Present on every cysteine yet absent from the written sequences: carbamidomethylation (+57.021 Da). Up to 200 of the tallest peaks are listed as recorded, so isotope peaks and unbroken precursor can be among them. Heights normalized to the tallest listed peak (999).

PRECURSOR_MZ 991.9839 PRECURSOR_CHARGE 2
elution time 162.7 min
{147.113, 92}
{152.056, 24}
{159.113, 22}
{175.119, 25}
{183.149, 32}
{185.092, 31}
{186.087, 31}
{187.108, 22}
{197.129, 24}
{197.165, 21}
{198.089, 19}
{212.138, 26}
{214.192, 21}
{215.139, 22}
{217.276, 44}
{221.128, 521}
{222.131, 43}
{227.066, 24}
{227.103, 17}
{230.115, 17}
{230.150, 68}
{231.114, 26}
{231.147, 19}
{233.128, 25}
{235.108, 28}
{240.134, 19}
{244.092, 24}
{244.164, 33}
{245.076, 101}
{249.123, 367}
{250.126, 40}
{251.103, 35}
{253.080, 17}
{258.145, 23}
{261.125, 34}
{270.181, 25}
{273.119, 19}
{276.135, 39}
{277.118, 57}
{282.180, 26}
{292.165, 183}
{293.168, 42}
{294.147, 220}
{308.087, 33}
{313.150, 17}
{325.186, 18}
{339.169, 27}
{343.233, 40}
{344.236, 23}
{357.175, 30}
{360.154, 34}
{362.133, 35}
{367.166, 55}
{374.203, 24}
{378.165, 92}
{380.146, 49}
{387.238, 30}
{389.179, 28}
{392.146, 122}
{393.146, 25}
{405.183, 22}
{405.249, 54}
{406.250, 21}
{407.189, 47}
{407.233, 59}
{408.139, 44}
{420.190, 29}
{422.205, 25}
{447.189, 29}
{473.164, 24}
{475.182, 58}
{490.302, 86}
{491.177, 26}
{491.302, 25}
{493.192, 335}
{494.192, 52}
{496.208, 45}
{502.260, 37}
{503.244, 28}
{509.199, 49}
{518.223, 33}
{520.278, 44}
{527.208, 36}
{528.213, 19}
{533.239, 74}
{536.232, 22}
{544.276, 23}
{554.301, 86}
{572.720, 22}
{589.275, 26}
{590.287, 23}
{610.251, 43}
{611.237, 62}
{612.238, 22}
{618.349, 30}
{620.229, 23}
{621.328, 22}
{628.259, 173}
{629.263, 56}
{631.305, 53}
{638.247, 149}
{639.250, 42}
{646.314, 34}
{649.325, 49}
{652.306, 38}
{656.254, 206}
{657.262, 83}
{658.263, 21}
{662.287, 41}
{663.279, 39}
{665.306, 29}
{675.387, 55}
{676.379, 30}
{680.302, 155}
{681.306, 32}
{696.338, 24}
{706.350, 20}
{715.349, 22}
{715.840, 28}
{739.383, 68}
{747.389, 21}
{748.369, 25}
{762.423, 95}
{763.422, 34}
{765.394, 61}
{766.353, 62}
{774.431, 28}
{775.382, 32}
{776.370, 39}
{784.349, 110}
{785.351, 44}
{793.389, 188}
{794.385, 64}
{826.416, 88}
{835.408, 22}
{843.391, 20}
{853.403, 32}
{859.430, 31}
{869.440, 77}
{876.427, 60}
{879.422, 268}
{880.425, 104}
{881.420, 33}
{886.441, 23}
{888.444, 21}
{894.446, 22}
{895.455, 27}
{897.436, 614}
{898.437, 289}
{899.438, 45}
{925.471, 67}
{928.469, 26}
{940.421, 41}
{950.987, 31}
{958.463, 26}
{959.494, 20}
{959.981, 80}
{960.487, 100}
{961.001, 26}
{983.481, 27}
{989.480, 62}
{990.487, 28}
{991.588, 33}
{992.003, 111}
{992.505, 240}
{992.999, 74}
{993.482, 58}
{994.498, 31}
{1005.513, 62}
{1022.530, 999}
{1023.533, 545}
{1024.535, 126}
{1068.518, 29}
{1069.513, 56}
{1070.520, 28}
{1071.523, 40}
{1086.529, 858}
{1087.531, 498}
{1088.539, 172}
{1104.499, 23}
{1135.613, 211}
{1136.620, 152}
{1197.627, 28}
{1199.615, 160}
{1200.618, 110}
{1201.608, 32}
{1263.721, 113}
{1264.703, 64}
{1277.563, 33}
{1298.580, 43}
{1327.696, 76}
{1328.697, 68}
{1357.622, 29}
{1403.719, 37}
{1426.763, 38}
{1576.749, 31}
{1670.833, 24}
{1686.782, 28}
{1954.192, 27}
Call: TFEDYKIPYSGQFLM(ox)K (99%)
Elemental formula: C93H135N19O27S
Theoretical neutral mass: 1981.9496 Da
Bond coverage: 13 of 15
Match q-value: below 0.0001
Protein match: Insulin-like growth factor 2 mRNA-binding protein 1 (igf2bp1, Q08CK7)
Residues: 21-36
Protein's organism: Danio rerio
Measured neutral mass: 1981.953 Da
Identified fragments: y(1) at 147.113, internal-GQ at 186.087, a(2) at 221.128, a(2) M+1 at 222.131, internal-ED-18 at 227.066, y(2)-64 at 230.150, b(2)-18 at 231.114, internal-PY-28 at 233.128, internal-ED at 245.076, b(2) at 249.123, b(2) M+1 at 250.126, internal-YS at 251.103, internal-PY at 261.125, internal-SGQ at 273.119, internal-QF at 276.135, y(2)-17 at 277.118, internal-YK at 292.165, internal-YK M+1 at 293.168, y(2) at 294.147, y(3)-64 at 343.233, b(3)-18 at 360.154, b(3) at 378.165, internal-FED at 392.146, internal-FED M+1 at 393.146, internal-YKI at 405.249, internal-YKI M+1 at 406.250, internal-DYK at 407.189, y(3) at 407.233, internal-EDY at 408.139, internal-SGQF at 420.190, b(4)-18 at 475.182, y(4)-64 at 490.302, y(4)-64 M+1 at 491.302, b(4) at 493.192, b(4) M+1 at 494.192, internal-DYKI at 520.278, internal-PYSGQ at 533.239, internal-EDYK at 536.232, y(4) at 554.301, a(5) at 628.259, a(5) M+1 at 629.263, b(5)-18 at 638.247, b(5)-18 M+1 at 639.250, b(5) at 656.254, b(5) M+1 at 657.262, b(5) M+2 at 658.263, y(6)-64 at 675.387, internal-PYSGQF at 680.302, internal-PYSGQF M+1 at 681.306, b(12)^2 at 715.349, y(6) at 739.383, b(6)-18 at 766.353, b(6) at 784.349, b(6) M+1 at 785.351, y(7) at 826.416, a(7) at 869.440, b(7)-18 at 879.422, b(7)-18 M+1 at 880.425, b(7) at 897.436, b(7) M+1 at 898.437, b(7) M+2 at 899.438, precursor-64^2 at 959.981, precursor-64^2 M+1 at 960.487, precursor-17^2 at 983.481, y(8) at 989.480, y(8) M+1 at 990.487, b(8) at 994.498, y(9)-64 at 1022.530, y(9)-64 M+1 at 1023.533, y(9)-64 M+2 at 1024.535, y(9)-18 at 1068.518, y(9)-17 at 1069.513, y(9)-17 M+1 at 1070.520, y(9) at 1086.529, y(9) M+1 at 1087.531, y(9) M+2 at 1088.539, y(10)-64 at 1135.613, y(10)-64 M+1 at 1136.620, y(10) at 1199.615, y(10) M+1 at 1200.618, y(11) at 1327.696, y(11) M+1 at 1328.697, b(13) at 1576.749, y(14)-64 at 1670.833

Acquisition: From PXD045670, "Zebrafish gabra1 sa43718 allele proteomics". The sample analysed here came from Danio rerio. Cleaved with trypsin. The experiment used Q Exactive as its mass spectrometer.